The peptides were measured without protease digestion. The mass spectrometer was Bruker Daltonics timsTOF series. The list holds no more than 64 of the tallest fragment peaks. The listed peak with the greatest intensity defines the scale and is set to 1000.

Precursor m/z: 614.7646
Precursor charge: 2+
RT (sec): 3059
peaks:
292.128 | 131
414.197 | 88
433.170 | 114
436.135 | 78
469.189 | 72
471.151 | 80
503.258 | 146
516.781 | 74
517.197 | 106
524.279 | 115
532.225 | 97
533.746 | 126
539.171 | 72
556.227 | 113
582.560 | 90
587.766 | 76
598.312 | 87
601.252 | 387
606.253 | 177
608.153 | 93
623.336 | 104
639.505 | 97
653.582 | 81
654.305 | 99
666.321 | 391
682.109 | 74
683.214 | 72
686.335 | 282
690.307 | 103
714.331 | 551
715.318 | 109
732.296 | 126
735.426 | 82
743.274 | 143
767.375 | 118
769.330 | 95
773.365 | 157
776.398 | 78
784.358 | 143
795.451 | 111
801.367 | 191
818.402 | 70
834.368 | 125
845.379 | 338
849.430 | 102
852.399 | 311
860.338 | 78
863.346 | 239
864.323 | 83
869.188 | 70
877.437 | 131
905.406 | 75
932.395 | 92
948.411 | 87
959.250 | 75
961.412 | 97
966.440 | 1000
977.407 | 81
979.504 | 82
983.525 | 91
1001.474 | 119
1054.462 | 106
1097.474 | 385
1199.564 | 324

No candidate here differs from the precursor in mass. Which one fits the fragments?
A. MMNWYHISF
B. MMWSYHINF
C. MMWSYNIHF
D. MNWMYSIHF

Option A.

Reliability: 0.99
Explained peaks:
y4: 503.258
y5: 666.321
y6: 852.399
y7: 966.440
y8: 1097.474
b8^2: 532.225
p-NH3^2: 606.253
NWYH internal: 601.252